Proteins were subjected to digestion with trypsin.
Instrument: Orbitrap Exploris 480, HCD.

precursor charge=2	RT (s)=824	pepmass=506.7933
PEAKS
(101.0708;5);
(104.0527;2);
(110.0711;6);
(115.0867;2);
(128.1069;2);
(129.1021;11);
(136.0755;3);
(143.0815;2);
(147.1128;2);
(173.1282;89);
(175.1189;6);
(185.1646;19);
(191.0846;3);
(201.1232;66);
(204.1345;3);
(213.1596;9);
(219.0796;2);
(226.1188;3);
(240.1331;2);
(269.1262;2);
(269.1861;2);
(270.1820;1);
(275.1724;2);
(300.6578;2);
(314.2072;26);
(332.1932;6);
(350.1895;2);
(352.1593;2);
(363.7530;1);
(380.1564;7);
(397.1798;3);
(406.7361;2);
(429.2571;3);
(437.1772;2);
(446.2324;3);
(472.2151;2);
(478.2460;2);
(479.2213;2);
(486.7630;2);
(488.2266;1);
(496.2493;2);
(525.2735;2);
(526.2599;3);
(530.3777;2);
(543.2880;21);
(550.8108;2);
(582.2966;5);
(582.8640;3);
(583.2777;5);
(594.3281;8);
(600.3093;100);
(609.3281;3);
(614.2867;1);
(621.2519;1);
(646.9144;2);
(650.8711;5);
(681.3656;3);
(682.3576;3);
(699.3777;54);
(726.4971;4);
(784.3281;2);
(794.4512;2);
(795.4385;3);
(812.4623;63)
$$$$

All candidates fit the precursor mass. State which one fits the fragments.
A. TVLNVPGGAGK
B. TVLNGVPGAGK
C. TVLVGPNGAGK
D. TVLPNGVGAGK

Selected: C, TVLVGPNGAGK. The b and y ion matches total 10 for A, 10 for B, 14 for C and 10 for D.

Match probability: 99%
Marked peaks:
y1-H2O: 129.10
y1: 147.11
a2: 173.13
int VL-CO: 185.16
b2: 201.12
y2: 204.13
int VL: 213.16
int GPN: 269.13
int LVG: 270.18
y3: 275.17
y7²⁺: 300.66
b3: 314.21
y4: 332.19
y8²⁺: 350.19
int PNGAG: 397.18
y9²⁺: 406.74
y5: 446.23
y6-NH3: 526.26
y6: 543.29
y7-NH3: 583.28
y7: 600.31
y8-NH3: 682.36
y8: 699.38
y9-NH3: 795.44
y9: 812.46